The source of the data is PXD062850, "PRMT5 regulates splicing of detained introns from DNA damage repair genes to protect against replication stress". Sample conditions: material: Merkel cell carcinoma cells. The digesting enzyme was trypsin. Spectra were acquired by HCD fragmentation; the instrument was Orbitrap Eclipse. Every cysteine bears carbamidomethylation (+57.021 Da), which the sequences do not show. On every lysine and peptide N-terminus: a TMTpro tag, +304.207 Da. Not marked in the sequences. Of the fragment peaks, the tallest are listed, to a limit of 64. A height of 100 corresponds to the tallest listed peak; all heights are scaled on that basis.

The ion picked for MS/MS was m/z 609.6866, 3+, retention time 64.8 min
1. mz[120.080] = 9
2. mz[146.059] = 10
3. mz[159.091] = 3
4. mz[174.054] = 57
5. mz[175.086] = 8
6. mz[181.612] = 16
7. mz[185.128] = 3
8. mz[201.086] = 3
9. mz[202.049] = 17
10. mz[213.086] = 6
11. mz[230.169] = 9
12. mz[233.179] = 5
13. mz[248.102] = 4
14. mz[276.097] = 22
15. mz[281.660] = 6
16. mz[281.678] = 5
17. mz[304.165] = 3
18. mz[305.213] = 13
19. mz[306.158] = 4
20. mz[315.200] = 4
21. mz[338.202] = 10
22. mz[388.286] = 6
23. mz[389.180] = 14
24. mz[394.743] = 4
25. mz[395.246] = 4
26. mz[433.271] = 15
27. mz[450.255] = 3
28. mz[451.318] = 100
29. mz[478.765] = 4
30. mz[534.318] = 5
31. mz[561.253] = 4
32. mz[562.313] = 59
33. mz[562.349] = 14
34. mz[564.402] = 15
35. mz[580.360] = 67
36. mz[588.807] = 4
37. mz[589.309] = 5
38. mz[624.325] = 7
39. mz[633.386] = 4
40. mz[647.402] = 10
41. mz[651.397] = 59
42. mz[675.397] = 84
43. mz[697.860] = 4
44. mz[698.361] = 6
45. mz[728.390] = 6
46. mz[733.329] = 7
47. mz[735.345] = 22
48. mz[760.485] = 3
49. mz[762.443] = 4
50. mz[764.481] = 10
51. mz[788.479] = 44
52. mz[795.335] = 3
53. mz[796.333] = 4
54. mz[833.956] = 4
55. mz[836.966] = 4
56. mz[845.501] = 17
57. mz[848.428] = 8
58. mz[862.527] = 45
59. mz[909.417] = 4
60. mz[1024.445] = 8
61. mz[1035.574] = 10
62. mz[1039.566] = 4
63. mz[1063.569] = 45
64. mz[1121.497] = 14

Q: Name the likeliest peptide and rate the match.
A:
#1 QELLGW[Dioxidation]LAEK (prob. 90%)

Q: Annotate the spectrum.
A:
ion	m/z
imm(W)	159.091
int. LA	185.128
int. AE	201.086
int. GW[Dioxidation]-CO	248.102
int. GW[Dioxidation]	276.097
y2-H2O++	281.678
intact tag	305.213
int. LGW[Dioxidation]	389.180
b1	433.271
y1	451.318
a2	534.318
b2	562.313
y2-H2O	562.349
y2	580.360
y3-H2O	633.386
a3	647.402
y3	651.397
b3	675.397
a4	760.485
y4	764.481
b4	788.479
b5	845.501
a6	1035.574
y6	1039.566
b6	1063.569